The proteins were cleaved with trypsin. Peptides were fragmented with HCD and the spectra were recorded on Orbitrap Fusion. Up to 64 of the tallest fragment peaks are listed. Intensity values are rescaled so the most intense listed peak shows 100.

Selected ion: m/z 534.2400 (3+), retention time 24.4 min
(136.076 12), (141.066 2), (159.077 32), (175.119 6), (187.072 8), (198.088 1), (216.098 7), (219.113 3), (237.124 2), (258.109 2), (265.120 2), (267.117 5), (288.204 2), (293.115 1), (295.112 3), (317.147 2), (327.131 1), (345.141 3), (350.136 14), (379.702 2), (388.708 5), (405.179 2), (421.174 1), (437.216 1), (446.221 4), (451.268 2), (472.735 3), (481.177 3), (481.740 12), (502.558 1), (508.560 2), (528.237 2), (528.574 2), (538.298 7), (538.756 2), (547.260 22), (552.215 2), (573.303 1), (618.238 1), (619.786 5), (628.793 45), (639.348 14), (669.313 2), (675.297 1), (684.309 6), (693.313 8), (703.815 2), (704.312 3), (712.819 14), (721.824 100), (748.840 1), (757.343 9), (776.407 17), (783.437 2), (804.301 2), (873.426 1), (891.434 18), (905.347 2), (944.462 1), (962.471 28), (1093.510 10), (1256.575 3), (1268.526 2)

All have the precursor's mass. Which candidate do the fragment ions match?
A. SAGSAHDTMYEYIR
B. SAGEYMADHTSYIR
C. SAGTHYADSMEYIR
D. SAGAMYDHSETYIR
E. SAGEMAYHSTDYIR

Answer B: SAGEYMADHTSYIR. Matched b and y fragment ions: 8 for A, 21 for B, 9 for C, 8 for D and 13 for E.

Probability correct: 0.99
Peak annotations:
  136.08 immonium Y
  141.07 b2-H2O
  159.08 b2
  175.12 y1
  187.07 internal-GE
  198.09 b3-H2O
  216.10 b3
  258.11 internal-AGE
  265.12 internal-EY-CO
  267.12 internal-YM-CO
  288.20 y2
  293.12 internal-EY
  295.11 internal-YM
  317.15 a4
  327.13 b4-H2O
  345.14 b4
  350.14 internal-GEY
  379.70 y6-H2O^2
  388.71 y6^2
  421.17 internal-AGEY
  437.22 y7-H2O^2
  446.22 y7^2
  451.27 y3
  472.74 y8-H2O^2
  481.18 internal-GEYM
  481.74 y8^2
  528.24 precursor-H2O^3
  528.57 precursor-H2O^3+i
  538.30 y4
  547.26 y9^2
  619.79 y10-H2O^2
  628.79 y10^2
  639.35 y5
  684.31 y11-H2O^2
  693.31 y11^2
  712.82 y12-H2O^2
  721.82 y12^2
  757.34 y13^2
  776.41 y6
  873.43 y7-H2O
  891.43 y7
  944.46 y8-H2O
  962.47 y8
  1093.51 y9
  1256.58 y10